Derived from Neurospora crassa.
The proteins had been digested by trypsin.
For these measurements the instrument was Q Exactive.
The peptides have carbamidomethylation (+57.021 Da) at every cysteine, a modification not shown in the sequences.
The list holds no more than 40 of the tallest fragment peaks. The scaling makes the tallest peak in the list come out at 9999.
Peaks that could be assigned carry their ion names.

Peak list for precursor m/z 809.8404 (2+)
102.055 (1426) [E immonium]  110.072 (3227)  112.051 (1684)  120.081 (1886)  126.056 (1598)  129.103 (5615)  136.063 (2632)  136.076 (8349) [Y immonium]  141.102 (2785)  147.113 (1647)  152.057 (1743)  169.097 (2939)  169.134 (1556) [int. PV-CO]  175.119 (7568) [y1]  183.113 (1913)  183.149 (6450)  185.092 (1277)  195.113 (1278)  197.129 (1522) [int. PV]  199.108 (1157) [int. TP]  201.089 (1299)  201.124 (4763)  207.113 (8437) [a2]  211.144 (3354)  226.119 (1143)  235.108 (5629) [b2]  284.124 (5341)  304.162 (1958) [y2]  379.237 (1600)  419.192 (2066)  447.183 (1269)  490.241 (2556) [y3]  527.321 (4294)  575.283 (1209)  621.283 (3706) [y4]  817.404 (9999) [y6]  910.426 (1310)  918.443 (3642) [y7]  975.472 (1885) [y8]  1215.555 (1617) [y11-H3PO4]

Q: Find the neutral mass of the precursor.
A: It is 1617.666 Da, since (m/z − 1.00728) × 2 gives that value.

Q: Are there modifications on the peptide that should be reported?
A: Yes, the peptide bears phosphorylation on S5.

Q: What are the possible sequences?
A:
1. AYAGS(+79.97)NGTPVMWER (99%)

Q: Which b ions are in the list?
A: b2.

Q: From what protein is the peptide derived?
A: Alpha-1,6-mannosyltransferase subunit (NCU03055, Q7SCI8), residues 35 to 48.

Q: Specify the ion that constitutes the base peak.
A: The ion y6 accounts for m/z 817.404: the last 6 residues (PVMWER), charge 1+.